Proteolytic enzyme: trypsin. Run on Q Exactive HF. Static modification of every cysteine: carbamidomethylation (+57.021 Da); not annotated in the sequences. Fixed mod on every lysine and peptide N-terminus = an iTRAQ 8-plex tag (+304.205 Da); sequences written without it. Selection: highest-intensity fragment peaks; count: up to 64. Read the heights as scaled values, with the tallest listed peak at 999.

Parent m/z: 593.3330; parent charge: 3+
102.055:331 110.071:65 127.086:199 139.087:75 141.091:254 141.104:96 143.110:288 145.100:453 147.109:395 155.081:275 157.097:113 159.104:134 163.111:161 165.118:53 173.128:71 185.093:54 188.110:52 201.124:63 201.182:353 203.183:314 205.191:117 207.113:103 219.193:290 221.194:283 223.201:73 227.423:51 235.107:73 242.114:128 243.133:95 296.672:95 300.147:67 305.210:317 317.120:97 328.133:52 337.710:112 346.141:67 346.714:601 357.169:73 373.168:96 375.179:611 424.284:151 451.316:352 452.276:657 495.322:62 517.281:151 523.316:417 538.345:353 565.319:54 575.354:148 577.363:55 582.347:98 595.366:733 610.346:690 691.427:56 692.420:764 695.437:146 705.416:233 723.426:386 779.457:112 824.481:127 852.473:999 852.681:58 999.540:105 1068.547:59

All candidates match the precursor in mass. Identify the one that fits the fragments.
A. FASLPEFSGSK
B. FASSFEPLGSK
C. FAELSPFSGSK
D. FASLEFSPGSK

(D)

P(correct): 0.99
Fragment matches: b5+ at 852.47; y4+ at 692.42; y3+ at 595.37; b3+ at 610.35; b1+ at 452.28; y4++ at 346.71; b2+ at 523.32; b4+ at 723.43; y2+ at 538.35; y1+ at 451.32; immonium E at 102.06; cleaved tag at 305.21; int(PG) at 155.08; b4-H2O+ at 705.42; int(PG-CO) at 127.09; a1+ at 424.28; a4+ at 695.44; int(SPG) at 242.11; a5+ at 824.48; int(SP-CO) at 157.10; y4-H2O++ at 337.71; y5+ at 779.46; b6+ at 999.54; int(FS-CO) at 207.11; a3+ at 582.35; int(LE) at 243.13; int(FS) at 235.11; int(SL-CO) at 173.13; int(SL) at 201.12; a2+ at 495.32; y3-H2O+ at 577.36; int(SP) at 185.09